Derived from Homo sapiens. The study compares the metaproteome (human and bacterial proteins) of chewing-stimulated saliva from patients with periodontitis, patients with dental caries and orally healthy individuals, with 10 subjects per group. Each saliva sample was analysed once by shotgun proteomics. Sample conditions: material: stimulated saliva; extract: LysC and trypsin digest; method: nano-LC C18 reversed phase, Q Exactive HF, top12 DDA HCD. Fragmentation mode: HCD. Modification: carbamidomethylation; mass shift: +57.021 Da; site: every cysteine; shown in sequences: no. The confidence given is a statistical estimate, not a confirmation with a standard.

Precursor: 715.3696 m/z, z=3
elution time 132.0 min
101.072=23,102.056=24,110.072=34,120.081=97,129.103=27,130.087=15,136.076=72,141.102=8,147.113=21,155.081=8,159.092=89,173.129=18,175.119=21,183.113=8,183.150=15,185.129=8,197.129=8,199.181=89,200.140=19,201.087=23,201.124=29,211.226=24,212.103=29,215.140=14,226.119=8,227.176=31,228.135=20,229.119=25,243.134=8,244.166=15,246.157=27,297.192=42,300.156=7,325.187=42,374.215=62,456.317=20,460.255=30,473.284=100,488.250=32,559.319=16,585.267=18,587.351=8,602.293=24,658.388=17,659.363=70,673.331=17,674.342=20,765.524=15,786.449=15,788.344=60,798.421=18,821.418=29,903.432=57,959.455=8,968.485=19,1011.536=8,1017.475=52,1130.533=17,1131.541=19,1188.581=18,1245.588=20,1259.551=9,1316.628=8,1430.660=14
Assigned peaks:
- y4, 473.284
- a2, 199.181
- imm. W, 159.092
- imm. Y, 136.076
- y5, 659.363
- y3, 374.215
- y7, 903.432
- y8, 1017.475
- int. IPGG, 325.187
- int. PGGIY, 488.250
- b2, 227.176
- int. PGG, 212.103
- y2, 246.157
- imm. E, 102.056
- int. PGGIYN, 602.293
- imm. Q, 101.072
- y10, 1245.588
- int. GGI, 228.135
- y12, 1430.660
- y11, 1316.628
- y17++, 959.455
- int. ADL, 300.156
Proposed sequence: IIPGGIYNADLNDEWVQRA
Confidence in the match: 0.99
Monoisotopic mass: 2143.0698 Da
Explained intensity: 51%